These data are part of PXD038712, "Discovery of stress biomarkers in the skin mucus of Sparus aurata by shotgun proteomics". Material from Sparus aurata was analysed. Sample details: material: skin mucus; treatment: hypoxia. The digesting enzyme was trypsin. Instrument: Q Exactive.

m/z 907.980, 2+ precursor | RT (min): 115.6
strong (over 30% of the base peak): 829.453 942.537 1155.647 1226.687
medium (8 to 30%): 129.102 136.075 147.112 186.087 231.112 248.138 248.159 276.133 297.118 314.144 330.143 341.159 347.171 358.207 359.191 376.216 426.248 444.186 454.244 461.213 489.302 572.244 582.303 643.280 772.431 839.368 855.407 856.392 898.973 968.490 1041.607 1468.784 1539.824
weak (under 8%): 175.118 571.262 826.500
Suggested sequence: QFANQANVIGPWIQTK
Conf.: very high, 99%
Molecular formula: C83H127N23O23
Matched intensity: 89%
Cleavages seen: 13 of 15
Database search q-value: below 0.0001
Stretches of unproven order: Q1-F2, P11-W12
Identified fragments: 129.102: y(1)-H2O, 147.112: y(1), 186.087: internal AN, 248.138: a(2), 248.159: y(2), 276.133: b(2), 314.144: internal ANQ, 330.143: b(3)-NH3, 341.159: internal GPW, 347.171: b(3), 358.207: y(3)-H2O, 359.191: y(3)-NH3, 376.216: y(3), 444.186: b(4)-NH3, 454.244: internal IGPW, 461.213: b(4), 489.302: y(4), 571.262: b(5)-H2O, 572.244: b(5)-NH3, 643.280: b(6)-NH3, 772.431: y(6), 829.453: y(7), 855.407: b(8)-H2O, 856.392: b(8)-NH3, 898.973: prec-H2O++, 942.537: y(8), 968.490: b(9)-H2O, 1041.607: y(9), 1155.647: y(10), 1226.687: y(11), 1468.784: y(13), 1539.824: y(14)